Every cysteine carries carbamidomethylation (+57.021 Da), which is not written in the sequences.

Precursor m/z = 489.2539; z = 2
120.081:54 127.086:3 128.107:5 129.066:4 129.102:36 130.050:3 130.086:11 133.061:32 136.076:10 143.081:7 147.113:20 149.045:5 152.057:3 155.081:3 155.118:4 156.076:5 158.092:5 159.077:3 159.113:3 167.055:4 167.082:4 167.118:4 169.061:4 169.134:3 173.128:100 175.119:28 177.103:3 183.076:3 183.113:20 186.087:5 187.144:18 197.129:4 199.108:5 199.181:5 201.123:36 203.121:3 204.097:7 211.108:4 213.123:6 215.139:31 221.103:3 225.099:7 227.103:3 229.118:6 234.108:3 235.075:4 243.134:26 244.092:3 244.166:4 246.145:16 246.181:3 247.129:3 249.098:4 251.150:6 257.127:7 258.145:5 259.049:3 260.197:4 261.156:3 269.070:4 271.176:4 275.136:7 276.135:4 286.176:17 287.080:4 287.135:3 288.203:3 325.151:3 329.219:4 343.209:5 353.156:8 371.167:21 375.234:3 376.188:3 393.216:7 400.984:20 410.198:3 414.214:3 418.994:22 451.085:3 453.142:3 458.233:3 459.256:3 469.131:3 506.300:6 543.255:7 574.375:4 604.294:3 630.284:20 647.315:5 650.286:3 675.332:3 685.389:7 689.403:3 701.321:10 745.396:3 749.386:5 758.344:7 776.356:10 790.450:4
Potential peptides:
* EVNEIM[Oxidation]VK (90%)
Chemical formula: C41H72N10O15S | Calculated mass: 976.4899 Da | Share of listed intensity explained: 17% | Cleavages seen: 5 of 7 | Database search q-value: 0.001 | Protein: Mitochondrial 10-formyltetrahydrofolate dehydrogenase (ALDH1L2, Q3SY69) | Protein positions: 433-440 | Species: Homo sapiens | Precursor neutral mass: 976.493 Da
Marked peaks: 129.102 [y1-H2O], 130.086 [y1-NH3], 147.113 [y1], 201.123 [a2], 211.108 [b2-H2O], 229.118 [b2], 246.181 [y2], 325.151 [b3-H2O], 329.219 [y3-CH4SO], 376.188 [y3-NH3], 393.216 [y3], 506.300 [y4], 685.389 [y6-CH4SO], 749.386 [y6]

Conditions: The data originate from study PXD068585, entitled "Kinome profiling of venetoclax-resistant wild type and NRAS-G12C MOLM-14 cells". This one is from Homo sapiens. Cell lysates (1 mg protein) enriched on multiplexed kinase inhibitor beads, eluted, reduced/alkylated, trypsin digested, C18 desalted; 120-min C18 nanoLC gradient, Orbitrap DDA (HCD, 20 dependent scans). The sample: strain: MOLM-14; material: cells; genotype: NRAS G12C; extract: multiplexed kinase inhibitor bead enrichment. Protease: trypsin. Instrument and fragmentation method: Q Exactive HF, HCD.